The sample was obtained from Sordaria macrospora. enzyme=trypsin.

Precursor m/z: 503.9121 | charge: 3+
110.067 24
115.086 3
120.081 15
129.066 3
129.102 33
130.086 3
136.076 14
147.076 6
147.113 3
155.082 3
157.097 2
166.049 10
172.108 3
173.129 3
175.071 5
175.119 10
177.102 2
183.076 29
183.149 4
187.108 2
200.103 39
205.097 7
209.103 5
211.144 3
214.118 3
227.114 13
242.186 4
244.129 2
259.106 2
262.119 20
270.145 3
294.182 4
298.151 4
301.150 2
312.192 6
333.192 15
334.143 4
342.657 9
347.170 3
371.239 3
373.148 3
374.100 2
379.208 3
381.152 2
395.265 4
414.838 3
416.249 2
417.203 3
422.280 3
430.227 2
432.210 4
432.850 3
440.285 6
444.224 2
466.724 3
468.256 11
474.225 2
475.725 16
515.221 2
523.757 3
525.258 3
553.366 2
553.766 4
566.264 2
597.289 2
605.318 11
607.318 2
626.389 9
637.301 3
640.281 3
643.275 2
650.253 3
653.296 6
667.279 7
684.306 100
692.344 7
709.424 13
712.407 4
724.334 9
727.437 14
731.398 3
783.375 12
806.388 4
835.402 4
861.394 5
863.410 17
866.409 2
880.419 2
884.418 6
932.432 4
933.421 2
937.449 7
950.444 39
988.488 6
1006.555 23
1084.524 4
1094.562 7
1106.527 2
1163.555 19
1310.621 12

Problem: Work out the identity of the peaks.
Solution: {"y2 +HA": 227.114, "y3 +A": 298.151, "y5 +GL": 468.256, "y6 +H": 605.318, "y7 +S": 692.344, "y8 +N": 806.388, "y9 +G": 863.410, "y9++": 432.210, "y10 +S": 950.444, "y10++": 475.725, "y11++ +V": 525.258, "y12 +G": 1106.527, "y12++": 553.766, "y13 +G": 1163.555, "y14 +F": 1310.621, "b2 +AQ": 200.103, "b3 +F": 347.170, "y2-H2O": 209.103, "y10-H2O": 932.432, "y10-NH3": 933.421, "y10-H2O++": 466.724, "b2-NH3": 183.076, "a2": 172.108, "GGV internal": 214.118, "GVS internal": 244.129, "SGN internal": 259.106, "FGG internal": 262.119, "GGVS internal": 301.150, "HGLA internal": 379.208, "imm. F": 120.081}

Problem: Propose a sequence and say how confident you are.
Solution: AQFGGVSGNSHGLAHA, secure

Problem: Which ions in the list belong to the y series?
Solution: y2, y3, y5, y6, y7, y8, y9, y10, y11, y12, y13 and y14.

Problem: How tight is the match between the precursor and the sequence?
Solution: Taking 503.9113 as the calculated m/z, the error equals +1.6 ppm.